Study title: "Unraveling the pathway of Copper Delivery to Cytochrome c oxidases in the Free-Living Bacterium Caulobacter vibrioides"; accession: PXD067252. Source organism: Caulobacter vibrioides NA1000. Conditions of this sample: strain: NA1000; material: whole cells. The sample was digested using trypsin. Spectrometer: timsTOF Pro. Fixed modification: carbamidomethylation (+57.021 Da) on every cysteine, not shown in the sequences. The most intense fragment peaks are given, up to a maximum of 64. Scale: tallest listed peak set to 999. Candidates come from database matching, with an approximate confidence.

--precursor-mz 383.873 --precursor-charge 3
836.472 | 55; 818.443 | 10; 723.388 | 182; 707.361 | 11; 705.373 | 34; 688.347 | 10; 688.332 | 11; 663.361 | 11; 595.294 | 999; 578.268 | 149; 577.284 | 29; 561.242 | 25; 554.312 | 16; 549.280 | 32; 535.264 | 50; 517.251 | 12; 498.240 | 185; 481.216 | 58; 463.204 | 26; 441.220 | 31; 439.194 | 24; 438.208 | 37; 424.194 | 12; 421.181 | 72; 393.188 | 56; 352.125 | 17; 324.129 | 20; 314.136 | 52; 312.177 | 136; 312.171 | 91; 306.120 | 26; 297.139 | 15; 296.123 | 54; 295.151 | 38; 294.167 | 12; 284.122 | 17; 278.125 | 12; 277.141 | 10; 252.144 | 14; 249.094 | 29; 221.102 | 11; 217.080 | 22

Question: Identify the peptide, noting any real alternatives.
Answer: PSEIKPGEHR
Estimated probability: 0.99

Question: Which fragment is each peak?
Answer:
m/z 217.080: int. SE
m/z 284.122: int. PGE
m/z 294.167: y2-H2O
m/z 295.151: y2-NH3
m/z 296.123: b3-H2O
m/z 306.120: int. GEH-H2O
m/z 312.177: y2
m/z 314.136: b3
m/z 324.129: int. GEH
m/z 421.181: int. PGEH
m/z 424.194: y3-NH3
m/z 441.220: y3
m/z 481.216: y4-NH3
m/z 498.240: y4
m/z 577.284: y5-H2O
m/z 578.268: y5-NH3
m/z 595.294: y5
m/z 705.373: y6-H2O
m/z 723.388: y6
m/z 836.472: y7

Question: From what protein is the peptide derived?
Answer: Alanine dehydrogenase (CCNA_03689, A0A0H3CC84), residues 6 to 15.

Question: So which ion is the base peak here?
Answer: It is y5 at m/z 595.294: the last 5 residues (PGEHR), charge 1+.

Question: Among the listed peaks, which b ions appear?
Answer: b3.

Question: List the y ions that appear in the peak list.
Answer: y2, y3, y4, y5, y6 and y7.